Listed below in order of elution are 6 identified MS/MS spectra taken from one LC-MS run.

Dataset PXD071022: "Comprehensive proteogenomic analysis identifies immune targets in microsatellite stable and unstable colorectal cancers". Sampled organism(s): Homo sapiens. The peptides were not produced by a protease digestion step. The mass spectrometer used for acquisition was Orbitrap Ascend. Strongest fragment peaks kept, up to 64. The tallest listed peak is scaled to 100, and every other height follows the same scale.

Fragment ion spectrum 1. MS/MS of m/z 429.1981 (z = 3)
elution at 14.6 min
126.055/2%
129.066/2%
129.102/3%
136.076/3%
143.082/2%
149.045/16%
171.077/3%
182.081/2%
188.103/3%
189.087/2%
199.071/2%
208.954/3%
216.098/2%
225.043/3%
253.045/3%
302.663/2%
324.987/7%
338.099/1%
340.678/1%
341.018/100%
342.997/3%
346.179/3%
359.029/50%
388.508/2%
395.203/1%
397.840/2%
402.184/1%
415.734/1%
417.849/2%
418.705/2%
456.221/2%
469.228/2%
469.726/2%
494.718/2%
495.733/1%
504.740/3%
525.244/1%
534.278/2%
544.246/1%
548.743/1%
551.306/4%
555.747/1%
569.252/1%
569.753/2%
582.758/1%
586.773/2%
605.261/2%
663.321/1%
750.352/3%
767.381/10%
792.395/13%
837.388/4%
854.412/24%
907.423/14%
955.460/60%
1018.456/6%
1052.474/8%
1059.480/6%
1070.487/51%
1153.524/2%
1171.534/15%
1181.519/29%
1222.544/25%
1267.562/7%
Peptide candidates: {"NTDTSSERGRY": "99%"}
PTMs: none | Theoretical neutral mass: 1284.5695 Da | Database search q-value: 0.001 | From protein: Mitogen-activated protein kinase kinase kinase 20 (MAP3K20, Q9NYL2) | Species: Homo sapiens
Assigned peaks: immonium Y = 136.076, y1 = 182.081, a2 = 188.103, b2-NH3 = 199.071, b2 = 216.098, y5++ = 340.678, y3 = 395.203, y7-H2O++ = 418.705, y8-H2O++ = 469.228, y4-NH3 = 534.278, b10-NH3++ = 544.246, y4 = 551.306, y5-NH3 = 663.321, y6-NH3 = 750.352, y6 = 767.381, y7-NH3 = 837.388, y7 = 854.412, y8 = 955.460, y9-H2O = 1052.474, y9 = 1070.487, y10-H2O = 1153.524, y10 = 1171.534

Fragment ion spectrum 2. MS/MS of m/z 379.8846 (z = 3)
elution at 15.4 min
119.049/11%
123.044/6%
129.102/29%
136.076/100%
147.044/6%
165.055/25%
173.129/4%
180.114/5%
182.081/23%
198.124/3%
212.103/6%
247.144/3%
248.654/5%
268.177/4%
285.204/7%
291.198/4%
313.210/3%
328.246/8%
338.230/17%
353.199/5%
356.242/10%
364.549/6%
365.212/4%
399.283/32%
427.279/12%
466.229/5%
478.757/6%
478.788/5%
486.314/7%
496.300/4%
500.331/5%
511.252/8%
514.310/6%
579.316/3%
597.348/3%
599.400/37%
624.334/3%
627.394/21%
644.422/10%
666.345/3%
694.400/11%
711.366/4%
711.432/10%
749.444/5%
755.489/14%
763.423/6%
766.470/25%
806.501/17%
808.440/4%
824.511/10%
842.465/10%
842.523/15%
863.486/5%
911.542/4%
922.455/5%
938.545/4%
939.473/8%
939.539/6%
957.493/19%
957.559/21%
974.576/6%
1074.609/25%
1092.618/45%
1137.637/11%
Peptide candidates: {"RKAASLKSNY": "99%"}
PTMs: none | Theoretical neutral mass: 1136.6302 Da | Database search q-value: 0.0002 | From protein: Large ribosomal subunit protein uL4 (RPL4, P36578) | Species: Homo sapiens
Assigned peaks: immonium Y = 136.076, y1 = 182.081, b5-H2O++ = 248.654, b2-NH3 = 268.177, b2 = 285.204, a3 = 328.246, b3-H2O = 338.230, b3 = 356.242, a4 = 399.283, b4 = 427.279, b9++ = 478.788, a5 = 486.314, b5-H2O = 496.300, y4 = 511.252, b5 = 514.310, a6 = 599.400, y5 = 624.334, b6 = 627.394, y6 = 711.366, b7 = 755.489, b8-H2O = 824.511, b8 = 842.523, b9-NH3 = 939.539, precursor = 1137.637

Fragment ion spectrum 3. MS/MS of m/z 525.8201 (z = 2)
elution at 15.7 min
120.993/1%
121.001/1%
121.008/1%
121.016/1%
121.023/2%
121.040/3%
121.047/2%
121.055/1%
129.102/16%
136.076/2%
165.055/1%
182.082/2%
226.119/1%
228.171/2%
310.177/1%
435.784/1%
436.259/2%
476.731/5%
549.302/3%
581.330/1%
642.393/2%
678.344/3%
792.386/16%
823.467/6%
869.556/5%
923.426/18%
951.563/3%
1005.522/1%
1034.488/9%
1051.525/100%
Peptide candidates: {"VKNKIASKY": "90%"}
PTMs: none | Theoretical neutral mass: 1049.6233 Da | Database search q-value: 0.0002 | From protein: Calponin-3 (CNN3, Q15417) | Species: Homo sapiens
Assigned peaks: immonium Y = 136.076, y1 = 182.082, b2 = 228.171, y2 = 310.177, y5 = 581.330, y7 = 823.467, b8 = 869.556, y8 = 951.563
Probable co-eluting peptide: KMNESTRSV/2 at m/z 526.26, with y5 = 549.302, y6 = 678.344, y7 = 792.386, y8 = 923.426

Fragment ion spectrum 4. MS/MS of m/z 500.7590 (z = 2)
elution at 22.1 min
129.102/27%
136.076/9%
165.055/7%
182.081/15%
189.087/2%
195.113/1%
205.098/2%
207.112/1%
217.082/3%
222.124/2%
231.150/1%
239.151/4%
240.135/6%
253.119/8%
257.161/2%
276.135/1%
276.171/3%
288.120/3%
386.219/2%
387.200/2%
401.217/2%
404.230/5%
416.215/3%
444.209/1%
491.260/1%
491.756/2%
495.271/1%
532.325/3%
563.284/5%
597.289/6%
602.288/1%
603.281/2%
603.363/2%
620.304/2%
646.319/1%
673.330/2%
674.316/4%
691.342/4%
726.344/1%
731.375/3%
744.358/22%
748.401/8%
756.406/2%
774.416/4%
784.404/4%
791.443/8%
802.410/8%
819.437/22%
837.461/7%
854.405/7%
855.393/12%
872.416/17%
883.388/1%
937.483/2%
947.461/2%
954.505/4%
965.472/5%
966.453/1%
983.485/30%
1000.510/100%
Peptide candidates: {"KQFKSEAY": "99%"}
PTMs: none | Theoretical neutral mass: 999.5025 Da | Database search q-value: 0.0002 | From protein: Dystonin (DST, Q03001) | Species: Homo sapiens
Assigned peaks: immonium Y = 136.076, y1 = 182.081, b2-H2O = 239.151, b2-NH3 = 240.135, y2 = 253.119, b2 = 257.161, SEA internal = 288.120, b3-H2O = 386.219, b3-NH3 = 387.200, b7-H2O++ = 401.217, b3 = 404.230, KSEA internal = 416.215, QFKS internal = 491.260, precursor-H2O++ = 491.756, b4 = 532.325, y5 = 597.289, y6-H2O = 726.344, b6-NH3 = 731.375, y6 = 744.358, b6 = 748.401, a7 = 791.443, b7-NH3 = 802.410, b7 = 819.437, y7-H2O = 854.405, y7-NH3 = 855.393, y7 = 872.416, precursor = 1000.510

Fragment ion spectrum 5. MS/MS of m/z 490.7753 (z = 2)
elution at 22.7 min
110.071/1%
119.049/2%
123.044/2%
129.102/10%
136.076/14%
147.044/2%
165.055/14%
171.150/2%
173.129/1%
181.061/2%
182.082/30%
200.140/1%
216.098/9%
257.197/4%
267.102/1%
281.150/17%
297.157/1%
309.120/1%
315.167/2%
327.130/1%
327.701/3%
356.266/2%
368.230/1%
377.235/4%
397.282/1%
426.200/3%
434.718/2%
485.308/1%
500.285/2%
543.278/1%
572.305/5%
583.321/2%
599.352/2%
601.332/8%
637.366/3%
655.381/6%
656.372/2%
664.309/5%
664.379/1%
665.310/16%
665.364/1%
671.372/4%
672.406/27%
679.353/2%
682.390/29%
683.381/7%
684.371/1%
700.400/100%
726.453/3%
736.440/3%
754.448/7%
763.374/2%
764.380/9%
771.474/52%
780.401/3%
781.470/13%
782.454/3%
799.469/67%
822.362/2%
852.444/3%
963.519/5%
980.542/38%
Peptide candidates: {"KKEGGTVVY": "99%"}
PTMs: none | Theoretical neutral mass: 979.5338 Da | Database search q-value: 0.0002 | From protein: Alpha-aminoadipic semialdehyde dehydrogenase (ALDH7A1, P49419) | Species: Homo sapiens
Assigned peaks: immonium Y = 136.076, y1 = 182.082, GGT internal = 216.098, b2 = 257.197, y2 = 281.150, KEG-H2O internal = 297.157, KEG internal = 315.167, b3-H2O = 368.230, b5 = 500.285, b6-H2O = 583.321, b6 = 601.332, a7 = 672.406, b7-H2O = 682.390, b7 = 700.400, a8 = 771.474, b8 = 799.469, y8 = 852.444, precursor = 980.542

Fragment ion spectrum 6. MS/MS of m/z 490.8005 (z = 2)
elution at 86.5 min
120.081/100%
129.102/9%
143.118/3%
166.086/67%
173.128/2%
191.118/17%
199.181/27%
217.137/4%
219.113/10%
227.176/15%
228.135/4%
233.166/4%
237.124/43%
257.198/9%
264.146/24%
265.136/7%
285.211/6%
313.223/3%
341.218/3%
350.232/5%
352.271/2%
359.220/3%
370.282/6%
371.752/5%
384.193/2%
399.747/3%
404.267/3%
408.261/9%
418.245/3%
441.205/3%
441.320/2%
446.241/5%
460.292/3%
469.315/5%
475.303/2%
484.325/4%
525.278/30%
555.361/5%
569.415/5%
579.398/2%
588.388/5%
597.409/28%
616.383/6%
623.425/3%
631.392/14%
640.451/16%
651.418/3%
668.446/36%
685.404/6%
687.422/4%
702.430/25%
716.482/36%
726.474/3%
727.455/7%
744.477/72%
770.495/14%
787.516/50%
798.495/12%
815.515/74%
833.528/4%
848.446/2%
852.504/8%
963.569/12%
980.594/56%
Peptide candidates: {"KKIGGIFAF": "99%"}
PTMs: none | Theoretical neutral mass: 979.5855 Da | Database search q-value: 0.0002 | From protein: Sterol carrier protein 2 (SCP2, P22307) | Species: Homo sapiens
Assigned peaks: immonium F = 120.081, y1 = 166.086, y2-H2O = 219.113, IGG internal = 228.135, y2 = 237.124, b2 = 257.198, IGGI internal = 341.218, b3-H2O = 352.271, b3 = 370.282, y3 = 384.193, b8-NH3++ = 399.747, b8++ = 408.261, b5 = 484.325, a6 = 569.415, b6-H2O = 579.398, b6 = 597.409, a7 = 716.482, b7-H2O = 726.474, b7-NH3 = 727.455, b7 = 744.477, a8 = 787.516, b8-NH3 = 798.495, b8 = 815.515, y8 = 852.504, precursor = 980.594